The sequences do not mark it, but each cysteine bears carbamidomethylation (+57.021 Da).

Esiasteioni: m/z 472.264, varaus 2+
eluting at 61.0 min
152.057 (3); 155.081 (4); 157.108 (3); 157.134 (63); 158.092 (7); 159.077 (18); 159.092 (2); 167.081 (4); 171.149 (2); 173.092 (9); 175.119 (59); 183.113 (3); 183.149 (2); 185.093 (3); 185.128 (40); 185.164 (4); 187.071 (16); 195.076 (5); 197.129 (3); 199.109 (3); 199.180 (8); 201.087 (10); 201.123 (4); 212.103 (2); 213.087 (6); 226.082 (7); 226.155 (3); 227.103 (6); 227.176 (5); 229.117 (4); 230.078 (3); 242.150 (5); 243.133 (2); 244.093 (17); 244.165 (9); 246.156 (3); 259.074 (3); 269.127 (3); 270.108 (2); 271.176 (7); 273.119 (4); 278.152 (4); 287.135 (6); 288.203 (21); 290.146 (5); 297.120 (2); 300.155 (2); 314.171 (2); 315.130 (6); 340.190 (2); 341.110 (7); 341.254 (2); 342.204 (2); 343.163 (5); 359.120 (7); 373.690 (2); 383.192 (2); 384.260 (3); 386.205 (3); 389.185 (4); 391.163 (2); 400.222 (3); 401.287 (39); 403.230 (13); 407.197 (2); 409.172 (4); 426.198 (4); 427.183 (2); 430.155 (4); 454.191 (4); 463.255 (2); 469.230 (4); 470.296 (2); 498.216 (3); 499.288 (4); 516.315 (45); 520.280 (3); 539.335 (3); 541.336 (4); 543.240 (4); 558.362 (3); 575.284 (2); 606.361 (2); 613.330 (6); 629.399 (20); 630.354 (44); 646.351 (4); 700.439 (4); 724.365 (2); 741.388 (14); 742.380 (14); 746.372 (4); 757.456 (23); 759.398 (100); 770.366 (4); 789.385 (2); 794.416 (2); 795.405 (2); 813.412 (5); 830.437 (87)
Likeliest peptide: LAENDLIR
Posterior probability: 0.99
Modified residues: none | Monoisotopic mass: 942.5134 Da | Cleavages seen: 7 of 7 | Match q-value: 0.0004 | Source protein: Methionine--tRNA ligase (metG, Q5LTL1) | Protein positions: 111-118 | Organism: Ruegeria pomeroyi | Measured neutral mass: 942.513 Da
Fragment assignments:
175.119 y1
288.203 y2
401.287 y3
516.315 y4
630.354 y5
759.398 y6
830.437 y7
185.128 b2
314.171 b3
543.240 b5
157.108 y1-H2O
158.092 y1-NH3
271.176 y2-NH3
384.260 y3-NH3
499.288 y4-NH3
613.330 y5-NH3
741.388 y6-H2O
742.380 y6-NH3
813.412 y7-NH3
157.134 a2
463.255 p-H2O++
173.092 AE-CO internal
199.180 LI-CO internal
201.087 AE internal
201.123 DL-CO internal
226.082 EN-H2O internal
227.176 LI internal
229.117 DL internal
230.078 ND internal
244.093 EN internal
297.120 AEN-H2O internal
315.130 AEN internal
341.110 END-H2O internal
342.204 DLI internal
343.163 NDL internal
359.120 END internal
430.155 AEND internal

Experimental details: The study covers Alteromonas macleodii and Ruegeria pomeroyi DSS-3. Sample conditions: strain: DSS-3; material: cells; medium: glucose + acetate. Peptides were generated by digestion with trypsin. Source instrument: Orbitrap Fusion.